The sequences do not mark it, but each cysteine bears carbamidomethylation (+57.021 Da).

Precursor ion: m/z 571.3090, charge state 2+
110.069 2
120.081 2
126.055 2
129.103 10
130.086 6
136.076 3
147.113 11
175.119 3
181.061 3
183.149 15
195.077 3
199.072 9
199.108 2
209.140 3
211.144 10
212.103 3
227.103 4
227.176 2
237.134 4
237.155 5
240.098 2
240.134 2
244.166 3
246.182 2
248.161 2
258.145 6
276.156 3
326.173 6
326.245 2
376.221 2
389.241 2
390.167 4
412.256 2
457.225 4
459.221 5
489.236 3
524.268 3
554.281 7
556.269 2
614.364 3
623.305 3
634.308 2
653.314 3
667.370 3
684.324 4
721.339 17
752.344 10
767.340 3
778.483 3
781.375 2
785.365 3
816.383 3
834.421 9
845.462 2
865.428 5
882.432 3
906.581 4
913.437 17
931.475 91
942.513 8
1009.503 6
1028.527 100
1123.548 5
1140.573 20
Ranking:
  IPPLSEEQTK, very high, 99%
Theoretical neutral mass: 1140.6027 Da
Share of listed intensity explained: 56%
Measured neutral mass: 1140.603 Da
Peak labels:
110.069 2 ?
120.081 2 ?
126.055 2 ?
129.103 10 y1-H2O
130.086 6 y1-NH3
136.076 3 ?
147.113 11 y1
175.119 3 ?
181.061 3 ?
183.149 15 a2
195.077 3 ?
199.072 9 ?
199.108 2 ?
209.140 3 ?
211.144 10 b2
212.103 3 ?
227.103 4 ?
227.176 2 ?
237.134 4 ?
237.155 5 ?
240.098 2 ?
240.134 2 ?
244.166 3 ?
246.182 2 ?
248.161 2 y2
258.145 6 ?
276.156 3 ?
326.173 6 ?
326.245 2 ?
376.221 2 y3
389.241 2 ?
390.167 4 ?
412.256 2 ?
457.225 4 ?
459.221 5 ?
489.236 3 ?
524.268 3 ?
554.281 7 ?
556.269 2 ?
614.364 3 ?
623.305 3 ?
634.308 2 y5
653.314 3 ?
667.370 3 ?
684.324 4 int(PLSEEQ)
721.339 17 y6
752.344 10 ?
767.340 3 ?
778.483 3 ?
781.375 2 ?
785.365 3 ?
816.383 3 ?
834.421 9 y7
845.462 2 ?
865.428 5 ?
882.432 3 ?
906.581 4 ?
913.437 17 ?
931.475 91 y8
942.513 8 ?
1009.503 6 ?
1028.527 100 y9
1123.548 5 ?
1140.573 20 ?
Apparently also in the isolation window: TQPYEVYDK (2+, m/z 571.77): y4 524.268, y5 653.314, y6 816.383, y7 913.437

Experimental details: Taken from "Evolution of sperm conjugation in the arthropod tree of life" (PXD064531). Recorded for this sample: organism: Cuerna striata; material: spermatostyles (pooled from several males); extract: SDS-PAGE gel slice, in-gel tryptic digest; fraction: gel slice 2. Peptides were generated by digestion with trypsin. The mass spectrometer was Orbitrap Fusion Lumos.